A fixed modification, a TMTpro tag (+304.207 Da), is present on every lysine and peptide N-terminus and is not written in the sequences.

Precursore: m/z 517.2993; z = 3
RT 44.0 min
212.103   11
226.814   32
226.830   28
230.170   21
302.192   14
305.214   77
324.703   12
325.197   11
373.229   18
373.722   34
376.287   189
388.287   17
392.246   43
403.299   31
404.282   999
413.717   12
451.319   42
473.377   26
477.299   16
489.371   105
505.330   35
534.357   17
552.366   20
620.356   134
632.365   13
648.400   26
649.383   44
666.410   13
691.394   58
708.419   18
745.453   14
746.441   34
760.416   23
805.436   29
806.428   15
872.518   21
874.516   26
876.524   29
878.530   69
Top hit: AVSSPEHSK
Probability: 0.50
Explained peaks: cleaved tag (305.214), y1 (451.319), a3 (534.357), b4 (649.383), b5 (746.441)

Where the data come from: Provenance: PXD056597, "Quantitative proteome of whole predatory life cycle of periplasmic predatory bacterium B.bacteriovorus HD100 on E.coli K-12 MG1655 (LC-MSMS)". The sample derives from Bdellovibrio bacteriovorus HD100. Sample details: strain: HD100 and K-12 MG1655; material: cell pellet; genotype: wild type; medium: Ca/HEPES buffer. Peptides were generated by digestion with trypsin. What were the spectra measured on? Orbitrap Fusion Lumos.